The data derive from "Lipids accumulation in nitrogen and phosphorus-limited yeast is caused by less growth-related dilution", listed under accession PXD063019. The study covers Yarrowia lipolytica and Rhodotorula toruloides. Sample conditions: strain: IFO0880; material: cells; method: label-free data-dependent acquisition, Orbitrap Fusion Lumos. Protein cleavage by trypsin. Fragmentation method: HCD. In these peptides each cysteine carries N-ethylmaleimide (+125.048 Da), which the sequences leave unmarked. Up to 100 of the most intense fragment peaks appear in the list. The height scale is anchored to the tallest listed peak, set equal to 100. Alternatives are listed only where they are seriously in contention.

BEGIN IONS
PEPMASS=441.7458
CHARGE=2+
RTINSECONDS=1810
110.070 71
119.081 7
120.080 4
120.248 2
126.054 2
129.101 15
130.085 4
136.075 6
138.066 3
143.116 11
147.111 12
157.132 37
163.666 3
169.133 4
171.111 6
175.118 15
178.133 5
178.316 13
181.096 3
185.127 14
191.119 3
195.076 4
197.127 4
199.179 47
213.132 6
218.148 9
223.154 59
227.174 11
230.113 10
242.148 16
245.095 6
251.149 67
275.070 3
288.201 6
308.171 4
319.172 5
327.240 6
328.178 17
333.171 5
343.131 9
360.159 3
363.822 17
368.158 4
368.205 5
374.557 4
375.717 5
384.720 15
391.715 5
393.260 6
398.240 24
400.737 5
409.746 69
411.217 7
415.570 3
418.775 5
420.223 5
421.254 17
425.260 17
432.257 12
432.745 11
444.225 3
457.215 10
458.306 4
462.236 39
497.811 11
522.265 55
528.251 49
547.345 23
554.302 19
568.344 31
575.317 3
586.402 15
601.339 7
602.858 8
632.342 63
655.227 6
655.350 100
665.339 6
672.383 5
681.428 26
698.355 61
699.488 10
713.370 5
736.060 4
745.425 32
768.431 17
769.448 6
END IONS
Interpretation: HLGLPM[Oxidation]AK
ID confidence: near certain
Other possibilities: none
PTMs: oxidation on M6
Formula: C39H67N11O10S
Calculated mass: 881.4793 Da
Mass error: -2.6 ppm
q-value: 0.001
Neutral mass: 881.477 Da
Order taken from the database: P5-M6
Matched peaks: 147.111 (y_1), 218.148 (y_2), 462.236 (y_4), 575.317 (y_5), 632.342 (y_6), 745.425 (y_7), 251.149 (b_2), 308.171 (b_3), 421.254 (b_4), 665.339 (b_6), 333.171 (b_6 2+), 129.101 (y_1-H2O), 130.085 (y_1-NH3), 398.240 (y_4-CH4SO), 444.225 (y_4-H2O), 568.344 (y_6-CH4SO), 681.428 (y_7-CH4SO), 601.339 (b_6-CH4SO), 672.383 (b_7-CH4SO), 223.154 (a_2), 393.260 (a_4), 409.746 (prec-CH4SO 2+), 432.745 (prec-H2O 2+), 110.070 (H immonium)